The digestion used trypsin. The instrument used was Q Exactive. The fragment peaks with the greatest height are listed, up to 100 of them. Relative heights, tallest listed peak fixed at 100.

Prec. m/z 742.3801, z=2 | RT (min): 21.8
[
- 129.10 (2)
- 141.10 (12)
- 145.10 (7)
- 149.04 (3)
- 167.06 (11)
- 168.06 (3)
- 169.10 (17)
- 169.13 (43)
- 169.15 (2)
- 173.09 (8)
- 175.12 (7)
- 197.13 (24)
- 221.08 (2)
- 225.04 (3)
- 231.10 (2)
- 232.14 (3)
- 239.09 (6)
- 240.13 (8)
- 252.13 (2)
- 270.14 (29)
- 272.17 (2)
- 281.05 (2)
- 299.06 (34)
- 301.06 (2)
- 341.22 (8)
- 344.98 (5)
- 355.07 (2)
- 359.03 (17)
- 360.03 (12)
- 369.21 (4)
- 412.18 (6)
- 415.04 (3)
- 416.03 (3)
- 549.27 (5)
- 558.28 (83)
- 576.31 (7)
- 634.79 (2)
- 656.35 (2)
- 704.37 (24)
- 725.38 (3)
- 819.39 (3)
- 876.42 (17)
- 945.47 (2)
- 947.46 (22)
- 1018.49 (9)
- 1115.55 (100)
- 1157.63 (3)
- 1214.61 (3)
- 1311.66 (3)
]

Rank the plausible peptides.
TAPVPAAGDGAGTTAAR (prob. 99%)

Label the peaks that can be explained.
internal-AP-CO (141.10), a2 (145.10), internal-AP (169.10), internal-PV-CO (169.13), b2 (173.09), y1 (175.12), internal-PV (197.13), internal-PAA (240.13), b3-H2O (252.13), b3 (270.14), a4 (341.22), b4 (369.21), internal-PAAGD (412.18), y13-H2O 2+ (549.27), y13 2+ (558.28), y6 (576.31), y8 (704.37), y9 (819.39), y10 (876.42), y11 (947.46), y12 (1018.49), y13 (1115.55), y14 (1214.61), y15 (1311.66)

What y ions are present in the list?
y1, y6, y8, y9, y10, y11, y12, y13, y14 and y15.

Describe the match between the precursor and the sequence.
Calculated m/z: 742.3786; error: +2.0 ppm.

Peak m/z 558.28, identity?
Ion: y13 2+. m/z: 558.28. Corresponds to the last 13 residues (PAAGDGAGTTAAR), charge 2+.